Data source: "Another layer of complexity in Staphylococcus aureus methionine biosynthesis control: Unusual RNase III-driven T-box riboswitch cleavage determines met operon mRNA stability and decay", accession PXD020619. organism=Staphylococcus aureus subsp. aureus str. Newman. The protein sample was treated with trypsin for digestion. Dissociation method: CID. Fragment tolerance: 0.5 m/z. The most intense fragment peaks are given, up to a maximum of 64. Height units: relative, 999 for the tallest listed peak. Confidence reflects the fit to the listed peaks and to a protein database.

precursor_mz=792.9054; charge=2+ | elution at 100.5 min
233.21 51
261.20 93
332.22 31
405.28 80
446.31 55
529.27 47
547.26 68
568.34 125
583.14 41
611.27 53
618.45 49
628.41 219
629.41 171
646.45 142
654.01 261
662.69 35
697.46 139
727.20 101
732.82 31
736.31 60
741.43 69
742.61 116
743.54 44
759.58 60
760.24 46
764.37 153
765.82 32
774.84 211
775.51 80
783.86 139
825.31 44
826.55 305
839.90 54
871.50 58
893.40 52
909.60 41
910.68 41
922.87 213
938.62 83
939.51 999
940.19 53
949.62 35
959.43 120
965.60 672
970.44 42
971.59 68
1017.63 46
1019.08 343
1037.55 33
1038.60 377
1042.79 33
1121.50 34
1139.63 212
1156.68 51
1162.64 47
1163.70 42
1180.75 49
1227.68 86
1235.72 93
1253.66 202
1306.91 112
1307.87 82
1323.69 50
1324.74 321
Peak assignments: {"y(7)": 939.51, "y(8)": 1038.60, "y(11)": 1324.74, "y(6)": 826.55, "y(11)-H2O^2": 654.01, "b(6)-H2O": 628.41, "y(9)": 1139.63, "y(10)": 1253.66, "b(6)": 646.45, "y(5)": 697.46, "p-H2O^2": 783.86, "y(4)": 568.34, "y(10)-H2O": 1235.72, "b(2)": 261.20, "y(3)": 405.28, "b(7)-H2O": 741.43, "b(5)": 547.26, "b(7)": 759.58, "b(8)-NH3": 871.50, "b(4)": 446.31, "a(2)": 233.21, "b(10)": 1180.75, "b(5)-H2O": 529.27, "b(10)-H2O": 1162.64, "b(9)": 1017.63, "b(3)": 332.22}
Leading candidate: LFANTVIEEYSYK(+8.01) (prob. 99%)
Calculated mass: 1583.7963 Da | Precursor error: -0.0 ppm | Explained intensity: 54% | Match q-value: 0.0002 | Measured neutral mass: 1583.796 Da | Residues the ladder does not order: L1-F2, S11-K13